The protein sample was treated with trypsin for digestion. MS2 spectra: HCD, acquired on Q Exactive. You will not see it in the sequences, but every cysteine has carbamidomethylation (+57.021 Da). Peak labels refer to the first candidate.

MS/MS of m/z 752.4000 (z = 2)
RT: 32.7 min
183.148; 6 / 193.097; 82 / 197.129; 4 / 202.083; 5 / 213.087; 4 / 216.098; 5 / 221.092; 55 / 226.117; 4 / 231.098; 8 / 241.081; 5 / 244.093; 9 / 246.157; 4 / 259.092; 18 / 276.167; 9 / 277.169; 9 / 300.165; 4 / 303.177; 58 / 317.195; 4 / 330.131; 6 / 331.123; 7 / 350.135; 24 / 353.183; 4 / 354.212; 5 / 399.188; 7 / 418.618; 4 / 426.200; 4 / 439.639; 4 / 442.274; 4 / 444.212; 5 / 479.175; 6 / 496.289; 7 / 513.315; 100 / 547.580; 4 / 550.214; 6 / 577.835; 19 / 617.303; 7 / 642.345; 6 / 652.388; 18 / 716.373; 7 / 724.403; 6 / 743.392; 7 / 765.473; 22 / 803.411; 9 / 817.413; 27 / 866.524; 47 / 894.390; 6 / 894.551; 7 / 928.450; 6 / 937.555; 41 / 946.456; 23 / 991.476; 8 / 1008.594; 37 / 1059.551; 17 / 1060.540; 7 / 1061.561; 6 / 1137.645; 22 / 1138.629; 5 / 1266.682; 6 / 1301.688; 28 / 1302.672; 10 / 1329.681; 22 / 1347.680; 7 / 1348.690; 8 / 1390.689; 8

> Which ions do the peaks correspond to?
193.10 (a2), 197.13 (PV internal), 221.09 (b2), 231.10 (EE-28 internal), 241.08 (EE-18 internal), 246.16 (y2), 259.09 (EE internal), 300.17 (y3-17), 317.20 (y3), 330.13 (EEA internal), 350.14 (b3), 442.27 (y8^2), 479.18 (b4), 496.29 (y5-17), 513.32 (y5), 550.21 (b5), 577.84 (y11^2), 652.39 (y6-17), 743.39 (precursor-18^2), 765.47 (y7-17), 866.52 (y8-17), 937.56 (y9-17), 991.48 (b9), 1008.59 (y10-17), 1137.65 (y11-17), 1266.68 (y12-17), 1301.69 (a13), 1329.68 (b13)

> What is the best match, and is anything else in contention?
GYEEAATLRPVAAR (0.99)